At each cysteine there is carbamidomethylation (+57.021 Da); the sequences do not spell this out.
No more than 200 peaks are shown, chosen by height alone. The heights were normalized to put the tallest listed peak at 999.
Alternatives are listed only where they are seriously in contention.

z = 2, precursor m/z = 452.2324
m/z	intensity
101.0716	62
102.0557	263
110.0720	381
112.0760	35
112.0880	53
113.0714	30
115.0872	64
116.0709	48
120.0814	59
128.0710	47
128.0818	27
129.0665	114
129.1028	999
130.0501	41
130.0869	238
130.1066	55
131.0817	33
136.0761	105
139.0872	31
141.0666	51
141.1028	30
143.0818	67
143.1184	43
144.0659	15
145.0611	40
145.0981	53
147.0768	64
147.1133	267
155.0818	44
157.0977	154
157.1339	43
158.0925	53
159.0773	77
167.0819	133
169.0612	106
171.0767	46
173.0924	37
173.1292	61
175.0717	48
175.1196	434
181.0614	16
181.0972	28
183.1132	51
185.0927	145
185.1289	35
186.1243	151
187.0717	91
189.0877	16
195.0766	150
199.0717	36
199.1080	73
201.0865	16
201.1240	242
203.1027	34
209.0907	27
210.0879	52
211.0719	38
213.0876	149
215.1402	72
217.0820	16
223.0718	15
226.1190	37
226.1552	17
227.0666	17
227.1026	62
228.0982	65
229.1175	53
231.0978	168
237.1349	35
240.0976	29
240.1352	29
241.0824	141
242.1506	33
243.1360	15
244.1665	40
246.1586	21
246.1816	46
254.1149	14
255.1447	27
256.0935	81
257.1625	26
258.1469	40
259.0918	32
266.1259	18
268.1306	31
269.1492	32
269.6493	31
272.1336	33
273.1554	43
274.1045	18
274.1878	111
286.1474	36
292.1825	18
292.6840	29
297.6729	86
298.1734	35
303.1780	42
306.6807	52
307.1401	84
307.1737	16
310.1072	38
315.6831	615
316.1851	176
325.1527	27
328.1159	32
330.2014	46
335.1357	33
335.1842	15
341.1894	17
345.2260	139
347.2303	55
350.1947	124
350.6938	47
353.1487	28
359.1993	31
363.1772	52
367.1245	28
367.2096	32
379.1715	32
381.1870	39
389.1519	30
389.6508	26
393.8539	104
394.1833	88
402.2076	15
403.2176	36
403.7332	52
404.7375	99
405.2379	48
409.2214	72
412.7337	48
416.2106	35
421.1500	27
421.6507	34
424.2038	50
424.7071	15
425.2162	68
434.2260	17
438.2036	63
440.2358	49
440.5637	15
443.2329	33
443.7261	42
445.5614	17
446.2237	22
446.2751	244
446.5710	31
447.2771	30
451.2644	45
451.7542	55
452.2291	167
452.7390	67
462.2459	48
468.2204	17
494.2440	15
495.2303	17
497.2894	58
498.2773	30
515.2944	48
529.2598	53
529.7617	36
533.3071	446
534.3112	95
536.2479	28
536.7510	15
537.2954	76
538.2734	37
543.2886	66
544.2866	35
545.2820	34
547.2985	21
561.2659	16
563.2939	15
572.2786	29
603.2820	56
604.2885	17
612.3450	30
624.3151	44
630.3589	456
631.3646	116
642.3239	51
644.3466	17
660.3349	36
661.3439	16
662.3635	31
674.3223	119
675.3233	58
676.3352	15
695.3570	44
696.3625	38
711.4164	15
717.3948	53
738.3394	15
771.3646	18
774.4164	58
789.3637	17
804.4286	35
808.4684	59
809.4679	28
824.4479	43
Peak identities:
a1 102.0557
imm(R-NH3) 112.0880
y1-NH3 158.0925
a2 159.0773
b2-H2O 169.0612
y1 175.1196
b2 187.0717
b3-H2O 256.0935
y2-NH3 257.1625
b3 274.1045
y2 274.1878
y6-H2O++ 306.6807
y6-NH3++ 307.1737
y6++ 315.6831
y6++ 13C 316.1851
y3 345.2260
y7-H2O++ 350.1947
y7-H2O++ 13C 350.6938
b4-H2O 353.1487
y7++ 359.1993
y4 446.2751
y4 13C 447.2771
parent++ 452.2291
y5-H2O 515.2944
y5 533.3071
y5 13C 534.3112
y6-H2O 612.3450
y6 630.3589
y6 13C 631.3646
y7 717.3948
y8 774.4164
Best match: EGSPSTAVR - almost certain
Elemental formula: C36H62N12O15
Theoretical neutral mass: 902.4458 Da
Mass error: +5.0 ppm
Intensity explained: 31%
Cleavages seen: 8 of 8
Protein: Serine/threonine-protein kinase/endoribonuclease IRE2 (ERN2, Q76MJ5)
Residues whose order the peaks leave open: none

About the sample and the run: Sample origin: Homo sapiens. Digestion of the proteins employed trypsin. Precursors were fragmented using HCD.